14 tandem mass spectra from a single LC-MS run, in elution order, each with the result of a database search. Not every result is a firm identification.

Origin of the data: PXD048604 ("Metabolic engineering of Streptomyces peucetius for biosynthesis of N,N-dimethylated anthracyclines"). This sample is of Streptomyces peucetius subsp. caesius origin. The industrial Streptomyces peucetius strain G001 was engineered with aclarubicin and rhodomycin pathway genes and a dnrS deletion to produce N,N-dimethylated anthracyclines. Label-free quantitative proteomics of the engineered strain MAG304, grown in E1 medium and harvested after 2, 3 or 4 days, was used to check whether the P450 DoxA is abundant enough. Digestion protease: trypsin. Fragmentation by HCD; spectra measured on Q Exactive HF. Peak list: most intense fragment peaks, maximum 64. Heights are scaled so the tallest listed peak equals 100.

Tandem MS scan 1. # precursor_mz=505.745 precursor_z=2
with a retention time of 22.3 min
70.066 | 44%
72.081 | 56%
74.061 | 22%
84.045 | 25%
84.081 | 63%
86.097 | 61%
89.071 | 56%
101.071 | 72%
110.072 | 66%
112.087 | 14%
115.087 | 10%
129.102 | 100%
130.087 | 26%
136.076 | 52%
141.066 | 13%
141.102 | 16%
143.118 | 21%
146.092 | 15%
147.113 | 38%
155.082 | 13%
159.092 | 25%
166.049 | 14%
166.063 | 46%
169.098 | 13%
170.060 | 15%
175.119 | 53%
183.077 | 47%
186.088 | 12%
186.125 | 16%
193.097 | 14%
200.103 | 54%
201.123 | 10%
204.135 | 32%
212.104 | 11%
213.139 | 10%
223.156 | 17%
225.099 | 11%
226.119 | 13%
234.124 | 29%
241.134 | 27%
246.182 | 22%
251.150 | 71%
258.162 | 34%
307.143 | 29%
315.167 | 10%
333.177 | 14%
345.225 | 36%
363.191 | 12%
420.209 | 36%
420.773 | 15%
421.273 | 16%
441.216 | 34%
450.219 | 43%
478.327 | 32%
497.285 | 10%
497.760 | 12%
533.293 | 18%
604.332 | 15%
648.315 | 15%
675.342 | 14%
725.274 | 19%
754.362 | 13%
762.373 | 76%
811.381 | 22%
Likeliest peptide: no confident match

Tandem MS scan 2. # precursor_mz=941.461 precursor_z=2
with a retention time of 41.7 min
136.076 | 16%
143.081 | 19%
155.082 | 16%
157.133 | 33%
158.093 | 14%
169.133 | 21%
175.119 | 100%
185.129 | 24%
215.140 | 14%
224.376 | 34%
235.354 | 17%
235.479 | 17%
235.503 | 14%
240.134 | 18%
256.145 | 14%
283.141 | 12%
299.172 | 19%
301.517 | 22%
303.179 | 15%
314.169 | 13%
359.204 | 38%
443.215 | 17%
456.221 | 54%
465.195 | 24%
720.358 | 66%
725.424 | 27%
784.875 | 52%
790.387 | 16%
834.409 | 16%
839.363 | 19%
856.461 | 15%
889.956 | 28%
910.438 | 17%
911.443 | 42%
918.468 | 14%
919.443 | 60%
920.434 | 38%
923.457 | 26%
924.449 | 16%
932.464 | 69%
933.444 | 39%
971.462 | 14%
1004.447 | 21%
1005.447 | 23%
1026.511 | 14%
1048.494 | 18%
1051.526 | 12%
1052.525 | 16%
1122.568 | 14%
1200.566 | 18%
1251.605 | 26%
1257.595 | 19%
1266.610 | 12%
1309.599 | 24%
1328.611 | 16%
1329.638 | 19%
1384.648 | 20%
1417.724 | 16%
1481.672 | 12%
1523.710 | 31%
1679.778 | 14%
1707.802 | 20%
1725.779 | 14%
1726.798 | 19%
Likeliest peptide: AIEEIGLYHPTYNPSR + a sodium ion in place of a proton (+21.982 Da) (site open) (toss-up, 40%); other (toss-up, 60%)
Peak labels: 175.119 [y1] | 932.464 [prec-H2O(2+)] | 456.221 [y4-NH3] | 784.875 [y13(2+)] | 911.443 [b8] | 359.204 [y3] | 157.133 [a2] | 1523.710 [b13] | 185.129 [b2] | 465.195 [b4] | 1707.802 [b15] | 1048.494 [b9] | 1417.724 [y12] | 136.076 [Imm-Y] | 834.409 [y7] | 971.462 [y8] | 158.093 [y1-NH3] | 1679.778 [y14-H2O] | 314.169 [b3]

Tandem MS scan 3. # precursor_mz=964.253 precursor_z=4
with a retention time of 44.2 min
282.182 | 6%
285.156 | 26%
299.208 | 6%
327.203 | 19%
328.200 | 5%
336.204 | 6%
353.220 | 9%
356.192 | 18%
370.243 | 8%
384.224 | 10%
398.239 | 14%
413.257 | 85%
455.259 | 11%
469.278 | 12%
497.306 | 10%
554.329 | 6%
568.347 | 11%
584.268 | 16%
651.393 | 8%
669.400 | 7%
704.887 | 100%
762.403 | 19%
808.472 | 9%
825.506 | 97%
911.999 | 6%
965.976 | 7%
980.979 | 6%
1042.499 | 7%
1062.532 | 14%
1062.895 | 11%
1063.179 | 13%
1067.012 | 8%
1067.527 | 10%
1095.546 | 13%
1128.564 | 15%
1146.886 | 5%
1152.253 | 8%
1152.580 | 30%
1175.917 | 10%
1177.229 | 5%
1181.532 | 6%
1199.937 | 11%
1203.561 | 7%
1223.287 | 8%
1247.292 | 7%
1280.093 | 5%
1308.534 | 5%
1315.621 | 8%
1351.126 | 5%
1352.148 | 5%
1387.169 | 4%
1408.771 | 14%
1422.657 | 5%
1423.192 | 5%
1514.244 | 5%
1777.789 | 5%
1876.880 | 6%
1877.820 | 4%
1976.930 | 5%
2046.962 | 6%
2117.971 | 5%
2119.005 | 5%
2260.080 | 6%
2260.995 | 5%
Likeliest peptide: IAAAAAVVPLRDGAVATGDATGAGHDDPSAVNDPGQVLRR selected as M+2 (very likely, 90%)
Peak labels: 704.887 [y13(2+)] | 825.506 [y7] | 413.257 [y7(2+)] | 1152.580 [y35(3+) iso1] | 285.156 [int AVN] | 762.403 [y14(2+)] | 327.203 [b4] | 584.268 [int PSAVND] | 1128.564 [y34(3+)] | 1408.771 [y13] | 398.239 [b5] | 1062.532 [y32(3+)] | 1095.546 [y33(3+)] | 469.278 [b6] | 568.347 [b7] | 1175.917 [y36(3+)] | 808.472 [y7-NH3] | 1152.253 [y35(3+)] | 1315.621 [y27-NH3(2+)] | 651.393 [int PGQVLR] | 1067.012 [y21(2+)] | 1223.287 [y38(3+)] | 370.243 [a5] | 1203.561 [y24(2+)] | 299.208 [a4] | 980.979 [y19(2+)] | 1514.244 [b33(2+)] | 1280.093 [y26-NH3(2+)]

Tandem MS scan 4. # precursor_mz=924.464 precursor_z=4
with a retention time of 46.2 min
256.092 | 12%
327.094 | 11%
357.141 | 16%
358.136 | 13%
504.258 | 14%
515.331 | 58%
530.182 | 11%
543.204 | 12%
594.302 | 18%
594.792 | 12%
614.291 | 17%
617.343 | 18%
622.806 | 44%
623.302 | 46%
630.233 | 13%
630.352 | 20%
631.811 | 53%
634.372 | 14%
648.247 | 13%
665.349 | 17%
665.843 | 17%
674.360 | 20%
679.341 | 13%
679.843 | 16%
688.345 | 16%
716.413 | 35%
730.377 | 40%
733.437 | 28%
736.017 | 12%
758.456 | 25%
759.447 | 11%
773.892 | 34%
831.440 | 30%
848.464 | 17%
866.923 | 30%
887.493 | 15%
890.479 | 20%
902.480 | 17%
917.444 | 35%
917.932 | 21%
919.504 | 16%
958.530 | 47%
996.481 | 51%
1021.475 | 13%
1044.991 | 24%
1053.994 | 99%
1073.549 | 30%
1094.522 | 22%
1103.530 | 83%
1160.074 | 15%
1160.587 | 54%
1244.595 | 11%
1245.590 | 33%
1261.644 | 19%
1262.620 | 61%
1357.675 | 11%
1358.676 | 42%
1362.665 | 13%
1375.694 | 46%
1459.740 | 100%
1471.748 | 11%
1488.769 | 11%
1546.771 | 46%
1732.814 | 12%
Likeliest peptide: QLAAHLVDAGNDGLIVN[Deamidated]GTTGESPTTSDAEKDQLVR selected as M+1 (very likely, 90%)
Peak labels: 1459.740 [y13] | 1053.994 [y20(2+)] | 1103.530 [y21(2+)] | 1262.620 [b13] | 515.331 [y4] | 1160.587 [y10] | 631.811 [b13(2+)] | 996.481 [y19(2+)] | 958.530 [y8] | 1546.771 [y14] | 623.302 [b13-NH3(2+)] | 1375.694 [b14] | 622.806 [b13-H2O(2+)] | 1358.676 [b14-NH3] | 730.377 [y13(2+)] | 917.444 [y17(2+)] | 716.413 [b7-NH3] | 773.892 [y14(2+)] | 1245.590 [b13-NH3] | 866.923 [y16(2+)] | 831.440 [b8-NH3] | 1073.549 [y9] | 733.437 [b7] | 758.456 [y6] | 1044.991 [y20-H2O(2+)] | 1094.522 [y21-H2O(2+)] | 630.352 [y5] | 1261.644 [y11] | 617.343 [b6-NH3] | 594.302 [b12-H2O(2+)] | 848.464 [b8] | 902.480 [b9-NH3] | 679.843 [b14-NH3(2+)] | 688.345 [b14(2+)] | 919.504 [b9] | 887.493 [y7] | 1160.074 [y22(2+)] | 504.258 [b5-NH3] | 634.372 [b6] | 1362.665 [y12] | 358.136 [int DAGN] | 679.341 [b14-H2O(2+)] | 1732.814 [y16] | 736.017 [y21(3+)] | 594.792 [b12-NH3(2+)] | 1357.675 [b14-H2O] | 1471.748 [b15-NH3] | 1488.769 [b15] | 1244.595 [b13-H2O]

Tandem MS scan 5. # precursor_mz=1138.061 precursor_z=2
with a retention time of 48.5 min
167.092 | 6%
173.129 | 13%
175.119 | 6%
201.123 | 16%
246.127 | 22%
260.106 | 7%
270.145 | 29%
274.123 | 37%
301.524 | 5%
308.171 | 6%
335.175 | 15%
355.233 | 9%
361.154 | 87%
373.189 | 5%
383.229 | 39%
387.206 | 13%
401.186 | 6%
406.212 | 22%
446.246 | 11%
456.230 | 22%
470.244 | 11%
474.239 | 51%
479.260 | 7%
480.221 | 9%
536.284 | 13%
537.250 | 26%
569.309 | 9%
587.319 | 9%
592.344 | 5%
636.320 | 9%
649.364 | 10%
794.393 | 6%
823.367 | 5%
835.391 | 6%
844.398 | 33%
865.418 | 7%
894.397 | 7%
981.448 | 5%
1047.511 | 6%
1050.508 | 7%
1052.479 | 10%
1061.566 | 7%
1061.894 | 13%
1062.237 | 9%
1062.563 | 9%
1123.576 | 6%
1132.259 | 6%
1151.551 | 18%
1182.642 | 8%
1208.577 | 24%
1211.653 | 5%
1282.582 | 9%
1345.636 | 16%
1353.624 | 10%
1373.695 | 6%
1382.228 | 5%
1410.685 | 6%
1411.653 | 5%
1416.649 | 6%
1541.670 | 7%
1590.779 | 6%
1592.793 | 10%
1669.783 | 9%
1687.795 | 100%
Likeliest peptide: TVC[Carbamidomethyl]LIPSSAHGTNAASAVMAGMK selected as M+1 (near certain, 99%)
Taxon: Streptomyces peucetius
Peak labels: 1687.795 [y18] | 361.154 [b3] | 474.239 [b4] | 274.123 [int C[Carbamidomethyl]L] | 844.398 [y18(2+)] | 537.250 [y5] | 1208.577 [y13] | 246.127 [int C[Carbamidomethyl]L-CO] | 406.212 [y4] | 456.230 [b4-H2O] | 1151.551 [y12] | 1345.636 [y14] | 201.123 [b2] | 335.175 [y3] | 387.206 [int C[Carbamidomethyl]LI] | 173.129 [a2] | 446.246 [a4] | 569.309 [b5-H2O] | 636.320 [y6] | 1669.783 [y18-H2O] | 587.319 [b5] | 480.221 [int PSSAH] | 260.106 [int VC[Carbamidomethyl]] | 1050.508 [y11] | 865.418 [y9] | 794.393 [y8] | 835.391 [y18-H2O(2+)] | 373.189 [int VC[Carbamidomethyl]L]

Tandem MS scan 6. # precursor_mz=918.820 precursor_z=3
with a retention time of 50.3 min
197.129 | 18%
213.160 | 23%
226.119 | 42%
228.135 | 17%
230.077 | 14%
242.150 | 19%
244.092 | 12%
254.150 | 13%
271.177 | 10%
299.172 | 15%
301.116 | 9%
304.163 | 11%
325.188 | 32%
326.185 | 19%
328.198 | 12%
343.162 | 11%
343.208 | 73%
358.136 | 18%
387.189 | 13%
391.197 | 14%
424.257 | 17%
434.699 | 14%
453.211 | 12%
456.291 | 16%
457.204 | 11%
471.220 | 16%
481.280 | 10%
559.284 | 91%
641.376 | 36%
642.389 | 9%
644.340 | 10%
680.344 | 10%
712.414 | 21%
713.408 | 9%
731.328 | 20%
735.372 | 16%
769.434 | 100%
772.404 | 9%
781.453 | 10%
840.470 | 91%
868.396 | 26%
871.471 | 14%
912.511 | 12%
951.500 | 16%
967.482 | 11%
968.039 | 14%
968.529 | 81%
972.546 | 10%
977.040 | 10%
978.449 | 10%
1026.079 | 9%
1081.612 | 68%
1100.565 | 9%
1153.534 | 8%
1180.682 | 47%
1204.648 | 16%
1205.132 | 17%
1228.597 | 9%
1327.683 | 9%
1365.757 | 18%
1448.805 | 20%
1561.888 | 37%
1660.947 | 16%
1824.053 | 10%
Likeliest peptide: not identified

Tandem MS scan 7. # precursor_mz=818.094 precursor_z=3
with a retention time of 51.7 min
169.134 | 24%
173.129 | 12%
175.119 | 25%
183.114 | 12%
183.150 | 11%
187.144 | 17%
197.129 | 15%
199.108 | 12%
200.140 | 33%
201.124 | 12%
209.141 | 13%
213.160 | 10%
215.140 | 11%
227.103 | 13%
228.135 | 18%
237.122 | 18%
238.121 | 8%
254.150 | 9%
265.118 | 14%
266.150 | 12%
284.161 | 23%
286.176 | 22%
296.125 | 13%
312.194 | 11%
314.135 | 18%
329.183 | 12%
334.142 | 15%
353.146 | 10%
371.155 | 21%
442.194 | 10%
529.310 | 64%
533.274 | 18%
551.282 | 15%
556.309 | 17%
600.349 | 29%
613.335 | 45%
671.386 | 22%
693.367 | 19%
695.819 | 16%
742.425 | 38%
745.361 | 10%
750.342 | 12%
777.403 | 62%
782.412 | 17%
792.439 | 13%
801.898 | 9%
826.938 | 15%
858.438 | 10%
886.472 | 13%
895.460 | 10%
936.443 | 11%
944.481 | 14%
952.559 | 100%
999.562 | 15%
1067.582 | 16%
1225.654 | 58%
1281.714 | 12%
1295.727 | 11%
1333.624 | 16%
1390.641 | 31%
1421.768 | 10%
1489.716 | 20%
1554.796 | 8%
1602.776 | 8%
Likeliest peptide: ISTYVTALIVGPYHSVHSSYEK selected as M+1 (very likely, 90%)
Peak labels: 1390.641 [y12] | 284.161 [b3-H2O] | 1489.716 [y13] | 695.819 [y12(2+)] | 1333.624 [y11] | 944.481 [y17(2+)] | 201.124 [b2] | 183.114 [b2-H2O] | 173.129 [a2] | 750.342 [y6] | 936.443 [y8] | 858.438 [y15(2+)] | 745.361 [y13(2+)] | 801.898 [y14(2+)] | 1602.776 [y14]

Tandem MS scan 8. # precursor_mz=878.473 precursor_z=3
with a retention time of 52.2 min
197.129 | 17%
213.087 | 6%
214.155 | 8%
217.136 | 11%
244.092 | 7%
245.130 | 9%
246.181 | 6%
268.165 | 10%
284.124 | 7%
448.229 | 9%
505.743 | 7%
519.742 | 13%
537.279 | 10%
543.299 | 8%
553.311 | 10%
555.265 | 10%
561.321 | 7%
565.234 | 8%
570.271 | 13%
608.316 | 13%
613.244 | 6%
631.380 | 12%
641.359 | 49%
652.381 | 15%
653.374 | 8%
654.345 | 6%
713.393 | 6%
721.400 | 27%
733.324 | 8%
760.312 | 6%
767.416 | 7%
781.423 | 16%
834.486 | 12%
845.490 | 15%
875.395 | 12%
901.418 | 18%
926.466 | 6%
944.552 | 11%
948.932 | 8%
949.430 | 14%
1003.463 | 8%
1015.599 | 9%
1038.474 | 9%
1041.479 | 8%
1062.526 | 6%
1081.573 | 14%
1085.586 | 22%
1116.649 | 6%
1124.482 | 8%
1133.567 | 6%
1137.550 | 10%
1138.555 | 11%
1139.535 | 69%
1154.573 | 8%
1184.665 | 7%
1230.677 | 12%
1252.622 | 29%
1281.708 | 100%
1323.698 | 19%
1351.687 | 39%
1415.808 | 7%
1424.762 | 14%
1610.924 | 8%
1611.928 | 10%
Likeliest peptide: RPEAVVEGEGDLVPVGGHILAGTGFR selected as M+1 (very likely, 90%)
Peak labels: 1281.708 [y13] | 1139.535 [b11] | 641.359 [y13(2+)] | 1351.687 [b13] | 1252.622 [b12] | 721.400 [y7] | 1085.586 [y11] | 1323.698 [a13] | 197.129 [int VP] | 781.423 [b7] | 652.381 [b6] | 1081.573 [y22-NH3(2+)] | 608.316 [y6] | 570.271 [b11(2+)] | 834.486 [y8] | 537.279 [y5] | 553.311 [b5] | 448.229 [int PVGGH] | 543.299 [y11(2+)] | 244.092 [int GEG] | 1184.665 [y12]

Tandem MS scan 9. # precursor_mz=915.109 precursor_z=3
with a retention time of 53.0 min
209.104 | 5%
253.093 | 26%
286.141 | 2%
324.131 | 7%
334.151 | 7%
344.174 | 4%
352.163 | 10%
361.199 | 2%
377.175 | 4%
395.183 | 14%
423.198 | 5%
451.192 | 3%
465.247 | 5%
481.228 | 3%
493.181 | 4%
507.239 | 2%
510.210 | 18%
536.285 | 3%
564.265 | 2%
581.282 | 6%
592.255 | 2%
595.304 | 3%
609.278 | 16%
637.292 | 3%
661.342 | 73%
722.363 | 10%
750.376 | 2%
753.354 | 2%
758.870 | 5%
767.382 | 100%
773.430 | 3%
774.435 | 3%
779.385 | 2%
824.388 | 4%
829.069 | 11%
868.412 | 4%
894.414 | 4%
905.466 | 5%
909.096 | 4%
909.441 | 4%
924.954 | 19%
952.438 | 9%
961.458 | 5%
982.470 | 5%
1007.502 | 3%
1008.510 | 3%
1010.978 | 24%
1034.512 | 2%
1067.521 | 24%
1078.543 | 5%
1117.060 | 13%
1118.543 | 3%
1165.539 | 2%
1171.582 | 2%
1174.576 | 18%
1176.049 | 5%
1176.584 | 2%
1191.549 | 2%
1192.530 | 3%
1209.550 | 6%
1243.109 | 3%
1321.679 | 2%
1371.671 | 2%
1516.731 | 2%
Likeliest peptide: WAHDVLGDLSDPDSRGGQQLAYWR selected as M+1 (near certain, 99%)
Peak labels: 767.382 [y13(2+)] | 661.342 [y11(2+)] | 253.093 [int HD] | 1067.521 [y19(2+)] | 1010.978 [y18(2+)] | 924.954 [y16(2+)] | 1174.576 [y21(2+)] | 510.210 [b4] | 609.278 [b5] | 395.183 [b3] | 1117.060 [y20(2+)] | 829.069 [y22(3+)] | 352.163 [int HDV] | 722.363 [b6] | 324.131 [int AHD] | 1209.550 [b11] | 581.282 [a5] | 209.104 [int AH] | 423.198 [int AHDV] | 1078.543 [y9] | 465.247 [int HDVL] | 982.470 [y17(2+)] | 758.870 [y13-NH3(2+)] | 344.174 [y2-NH3] | 377.175 [b3-H2O] | 909.096 [prec-NH3(3+)] | 894.414 [b8] | 868.412 [y15(2+)] | 1008.510 [b9 iso1] | 595.304 [y4] | 1007.502 [b9] | 1243.109 [y22(2+)] | 1321.679 [y11] | 361.199 [y2] | 286.141 [int LGD] | 1516.731 [y13-NH3] | 779.385 [b7] | 507.239 [y3-NH3]

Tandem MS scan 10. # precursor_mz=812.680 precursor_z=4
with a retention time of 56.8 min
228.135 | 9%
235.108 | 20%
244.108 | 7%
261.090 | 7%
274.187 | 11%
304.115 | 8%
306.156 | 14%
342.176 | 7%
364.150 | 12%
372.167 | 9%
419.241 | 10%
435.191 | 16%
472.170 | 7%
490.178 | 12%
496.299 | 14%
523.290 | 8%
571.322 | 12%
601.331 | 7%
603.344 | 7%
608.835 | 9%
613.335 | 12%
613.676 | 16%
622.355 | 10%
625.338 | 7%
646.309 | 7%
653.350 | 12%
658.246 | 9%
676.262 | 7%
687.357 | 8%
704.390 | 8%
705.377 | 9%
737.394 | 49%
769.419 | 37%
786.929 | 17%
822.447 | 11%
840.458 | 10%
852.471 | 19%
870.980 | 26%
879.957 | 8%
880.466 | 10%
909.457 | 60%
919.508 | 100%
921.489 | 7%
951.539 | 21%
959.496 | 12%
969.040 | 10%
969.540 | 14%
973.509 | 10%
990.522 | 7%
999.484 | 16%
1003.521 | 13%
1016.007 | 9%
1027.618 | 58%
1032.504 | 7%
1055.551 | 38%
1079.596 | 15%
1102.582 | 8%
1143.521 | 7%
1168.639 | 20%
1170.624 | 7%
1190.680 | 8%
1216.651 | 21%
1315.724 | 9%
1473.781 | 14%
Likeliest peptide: WGQTAFDEFKVVPPGTGIVHQVNIEHLAR selected as M+2 (near certain, 99%)
Taxon: Streptomyces peucetius
Peak labels: 919.508 [y17(2+)] | 909.457 [b17(2+)] | 870.980 [y16(2+)] | 1216.651 [y10] | 951.539 [y8] | 852.471 [y7] | 435.191 [int TAFD] | 1079.596 [y9] | 969.540 [y18(2+) iso1] | 496.299 [y4] | 613.335 [y17(3+)] | 822.447 [y15(2+)] | 969.040 [y18(2+)] | 608.835 [y10(2+)] | 1315.724 [y11] | 372.167 [b3] | 523.290 [int PPGTGI] | 244.108 [b2] | 342.176 [int QVN] | 625.338 [y5] | 646.309 [b11-H2O(2+)]

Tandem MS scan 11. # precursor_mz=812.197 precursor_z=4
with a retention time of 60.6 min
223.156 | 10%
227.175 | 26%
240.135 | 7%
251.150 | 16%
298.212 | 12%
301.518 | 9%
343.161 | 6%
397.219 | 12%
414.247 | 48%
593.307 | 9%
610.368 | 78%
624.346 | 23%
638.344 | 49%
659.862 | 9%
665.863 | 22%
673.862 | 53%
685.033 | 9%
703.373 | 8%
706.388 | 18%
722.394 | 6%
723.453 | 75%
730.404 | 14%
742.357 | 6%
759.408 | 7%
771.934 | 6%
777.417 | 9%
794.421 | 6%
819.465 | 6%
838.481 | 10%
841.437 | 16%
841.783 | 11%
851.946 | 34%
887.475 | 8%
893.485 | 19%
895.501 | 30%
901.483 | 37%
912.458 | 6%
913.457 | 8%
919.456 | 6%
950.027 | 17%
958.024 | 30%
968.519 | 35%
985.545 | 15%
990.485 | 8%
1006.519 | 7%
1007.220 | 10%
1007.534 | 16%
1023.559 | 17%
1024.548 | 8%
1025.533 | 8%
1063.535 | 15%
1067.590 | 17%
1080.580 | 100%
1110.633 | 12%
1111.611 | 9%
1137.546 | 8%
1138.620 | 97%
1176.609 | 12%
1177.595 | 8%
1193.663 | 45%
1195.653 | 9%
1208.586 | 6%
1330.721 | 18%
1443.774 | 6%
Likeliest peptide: LLAVNDRADVAHAIGADVLHLGQGDLPVPAAR selected as M+1 (near certain, 99%)
Peak labels: 1080.580 [y11] | 1138.620 [b11] | 610.368 [y6] | 723.453 [y7] | 673.862 [b13(2+)] | 638.344 [b12(2+)] | 414.247 [y4] | 1193.663 [y12] | 901.483 [b18(2+)] | 968.519 [b9] | 851.946 [b17(2+)] | 958.024 [b19(2+)] | 895.501 [y9] | 227.175 [b2] | 665.863 [y13(2+)] | 893.485 [y18(2+)] | 1330.721 [y13] | 950.027 [y19(2+)] | 1023.559 [y10] | 1067.590 [b10] | 251.150 [int LH] | 841.437 [b25(3+)] | 985.545 [y20(2+)] | 730.404 [b14(2+)] | 397.219 [y4-NH3] | 298.212 [b3] | 1110.633 [a11] | 223.156 [int LH-CO] | 838.481 [y8] | 1111.611 [b22(2+)] | 240.135 [int PAA] | 771.934 [y15(2+)] | 343.161 [int GADV]

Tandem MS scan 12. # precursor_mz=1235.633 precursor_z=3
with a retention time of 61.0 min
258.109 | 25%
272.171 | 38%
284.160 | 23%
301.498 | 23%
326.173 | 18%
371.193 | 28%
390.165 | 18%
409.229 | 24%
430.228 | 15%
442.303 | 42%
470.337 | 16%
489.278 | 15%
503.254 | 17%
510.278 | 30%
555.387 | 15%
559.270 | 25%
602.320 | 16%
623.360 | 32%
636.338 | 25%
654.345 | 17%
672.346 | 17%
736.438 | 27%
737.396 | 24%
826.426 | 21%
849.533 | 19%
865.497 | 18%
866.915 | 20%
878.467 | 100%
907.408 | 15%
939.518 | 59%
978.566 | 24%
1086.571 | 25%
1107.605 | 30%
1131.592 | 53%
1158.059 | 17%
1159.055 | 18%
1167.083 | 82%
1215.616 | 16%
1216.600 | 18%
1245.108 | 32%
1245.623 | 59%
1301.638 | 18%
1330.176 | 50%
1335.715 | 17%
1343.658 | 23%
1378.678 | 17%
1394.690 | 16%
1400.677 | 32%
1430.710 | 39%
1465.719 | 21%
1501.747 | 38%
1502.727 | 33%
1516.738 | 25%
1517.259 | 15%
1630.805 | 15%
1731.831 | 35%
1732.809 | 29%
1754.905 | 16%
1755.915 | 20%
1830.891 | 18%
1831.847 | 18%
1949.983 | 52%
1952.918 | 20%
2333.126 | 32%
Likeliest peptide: TSLQELTAAEGLGVPEYLVTETGPDHEKTFTAAAR selected as M+2 (near certain, 99%)
Taxon: Streptomyces peucetius
Peak labels: 1167.083 [y21(2+)] | 1131.592 [y10] | 1330.176 [y25(2+)] | 1501.747 [y14] | 1731.831 [y16] | 2333.126 [y21] | 1245.108 [y23(2+)] | 1400.677 [y13] | 371.193 [int LQE] | 258.109 [int AEG] | 636.338 [y6] | 559.270 [b5] | 737.396 [y7] | 284.160 [b3-H2O] | 1343.658 [y12] | 826.426 [b8-H2O] | 1465.719 [y28(2+)] | 865.497 [y8] | 326.173 [int VPE] | 1216.600 [y22(2+)] | 1830.891 [y17] | 390.165 [int PEY] | 1301.638 [y24(2+)] | 1158.059 [y21-H2O(2+)] | 654.345 [b6-H2O] | 672.346 [b6] | 602.320 [int PEYLV] | 1394.690 [y26(2+)] | 1630.805 [y15] | 430.228 [b4] | 489.278 [y5]

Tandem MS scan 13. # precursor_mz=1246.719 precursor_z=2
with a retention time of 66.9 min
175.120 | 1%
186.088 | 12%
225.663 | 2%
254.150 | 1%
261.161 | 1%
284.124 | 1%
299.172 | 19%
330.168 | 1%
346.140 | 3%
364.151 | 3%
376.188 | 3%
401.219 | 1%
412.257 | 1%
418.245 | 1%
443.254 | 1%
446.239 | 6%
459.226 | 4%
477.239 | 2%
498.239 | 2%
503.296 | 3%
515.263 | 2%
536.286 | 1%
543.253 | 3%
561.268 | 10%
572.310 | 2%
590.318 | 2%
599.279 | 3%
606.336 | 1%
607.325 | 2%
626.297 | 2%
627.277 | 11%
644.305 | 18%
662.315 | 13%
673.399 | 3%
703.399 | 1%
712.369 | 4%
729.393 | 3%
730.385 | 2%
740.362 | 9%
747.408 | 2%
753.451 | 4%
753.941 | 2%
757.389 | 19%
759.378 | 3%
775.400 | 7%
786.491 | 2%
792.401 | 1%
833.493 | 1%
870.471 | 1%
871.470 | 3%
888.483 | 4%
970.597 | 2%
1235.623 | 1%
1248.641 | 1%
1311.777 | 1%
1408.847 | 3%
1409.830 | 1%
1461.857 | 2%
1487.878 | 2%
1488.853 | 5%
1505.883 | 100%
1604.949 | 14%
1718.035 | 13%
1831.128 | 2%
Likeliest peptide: [Carbamidomethyl]-GALFDTIIVPPNQVAILGIGATVR (likely, 75%); other (long shot, 25%)
Peak labels: 1505.883 [y15] | 299.172 [b3] | 757.389 [b7-H2O] | 644.305 [b6-H2O] | 1604.949 [y16] | 662.315 [b6] | 1718.035 [y17] | 186.088 [b2] | 561.268 [b5] | 775.400 [b7] | 446.239 [b4] | 1488.853 [y15-NH3] | 753.451 [y15(2+)] | 888.483 [b8] | 376.188 [int LFD] | 364.151 [int FDT] | 346.140 [int FDT-H2O] | 543.253 [b5-H2O] | 673.399 [y7] | 503.296 [y5] | 607.325 [int PPNQVA] | 747.408 [a7] | 1487.878 [y15-H2O] | 786.491 [y8] | 970.597 [y10] | 1831.128 [y18] | 330.168 [int DTI] | 175.120 [y1] | 418.245 [a4] | 870.471 [b8-H2O] | 261.161 [int LF] | 536.286 [int PPNQV] | 443.254 [int DTII] | 412.257 [int QVAI] | 1311.777 [y13]

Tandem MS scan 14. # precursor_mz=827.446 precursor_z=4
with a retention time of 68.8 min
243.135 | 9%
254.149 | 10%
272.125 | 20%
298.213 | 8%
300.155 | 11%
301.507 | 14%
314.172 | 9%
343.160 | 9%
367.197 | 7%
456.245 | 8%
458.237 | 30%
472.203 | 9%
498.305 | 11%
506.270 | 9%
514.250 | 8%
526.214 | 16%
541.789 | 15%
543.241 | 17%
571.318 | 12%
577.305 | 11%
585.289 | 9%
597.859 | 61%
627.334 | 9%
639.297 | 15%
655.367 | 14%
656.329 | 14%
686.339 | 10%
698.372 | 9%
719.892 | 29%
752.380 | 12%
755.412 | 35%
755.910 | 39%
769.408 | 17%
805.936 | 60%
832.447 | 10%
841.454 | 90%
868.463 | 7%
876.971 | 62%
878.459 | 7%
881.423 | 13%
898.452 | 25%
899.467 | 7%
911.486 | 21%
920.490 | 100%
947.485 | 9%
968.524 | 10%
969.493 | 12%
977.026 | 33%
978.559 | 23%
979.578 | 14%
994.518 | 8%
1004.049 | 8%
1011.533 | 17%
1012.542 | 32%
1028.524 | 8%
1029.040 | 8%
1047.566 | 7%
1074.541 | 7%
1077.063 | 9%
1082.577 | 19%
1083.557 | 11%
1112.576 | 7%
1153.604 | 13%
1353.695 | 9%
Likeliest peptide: ALDNELIELAAEALSAATAEDAQPVRGQVAIR selected as M+1 (near certain, 99%)
Peak labels: 920.490 [y18(2+)] | 841.454 [y16(2+)] | 876.971 [y17(2+)] | 597.859 [y11(2+)] | 805.936 [y15(2+)] | 755.910 [y14(2+) iso1] | 755.412 [y14(2+)] | 977.026 [y19(2+)] | 1012.542 [y20(2+)] | 719.892 [y13(2+)] | 898.452 [b8] | 911.486 [y18-H2O(2+)] | 272.125 [int AAE] | 1082.577 [b10] | 769.408 [b7] | 543.241 [b5] | 1011.533 [b9] | 526.214 [b5-NH3] | 639.297 [b6-NH3] | 656.329 [b6] | 655.367 [y12(2+)] | 1153.604 [b11] | 881.423 [b8-NH3] | 752.380 [b7-NH3] | 300.155 [b3] | 498.305 [y9(2+)] | 968.524 [y19-NH3(2+)] | 832.447 [y16-H2O(2+)] | 243.135 [int EL] | 472.203 [int LDNE] | 343.160 [int LDN] | 1077.063 [y21(2+)] | 1353.695 [b13] | 314.172 [int ELA] | 1004.049 [y20-NH3(2+)] | 994.518 [b9-NH3] | 868.463 [y17-NH3(2+)] | 1112.576 [y22(2+)]